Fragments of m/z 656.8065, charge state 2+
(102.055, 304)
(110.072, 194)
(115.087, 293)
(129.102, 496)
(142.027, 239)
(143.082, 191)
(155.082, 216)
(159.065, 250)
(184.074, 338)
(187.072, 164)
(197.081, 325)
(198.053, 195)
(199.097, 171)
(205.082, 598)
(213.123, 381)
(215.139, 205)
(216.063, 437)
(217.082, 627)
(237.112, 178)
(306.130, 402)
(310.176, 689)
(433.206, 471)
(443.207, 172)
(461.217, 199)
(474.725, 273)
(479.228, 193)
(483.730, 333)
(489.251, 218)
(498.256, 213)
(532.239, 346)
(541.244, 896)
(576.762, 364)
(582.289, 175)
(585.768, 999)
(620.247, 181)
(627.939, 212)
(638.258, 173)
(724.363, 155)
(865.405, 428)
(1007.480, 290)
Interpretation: AAPGPKDSPGETDA
Probability correct: 90%
Modifications: none
Molecular formula: C54H85N15O23
Monoisotopic mass: 1311.5943 Da
Precursor error: +3.2 ppm
Intensity explained: 30%
Backbone bonds with an ion: 4 of 13
Species: Mus musculus
Neutral mass: 1311.598 Da
Residues the ladder does not order: P3-S8, P9-E11, D13-A14
What each peak is:
* 205.082 = y2
* 306.130 = y3
* 585.768 = y12++
* 143.082 = b2
* 724.363 = b8
* 1007.480 = b11
* 187.072 = y2-H2O
* 576.762 = y12-H2O++
* 115.087 = a2
* 582.289 = internal PGPKDS
* 102.055 = Imm-E

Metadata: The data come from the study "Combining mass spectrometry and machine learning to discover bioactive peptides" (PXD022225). Organism(s): Mus musculus. Recorded for this sample: material: brain; strain: C57BL/KS; genotype: Lepr db/+; health: lean control; time: age 15 weeks. The workflow contained no protease digestion step. MS/MS fragmentation: HCD.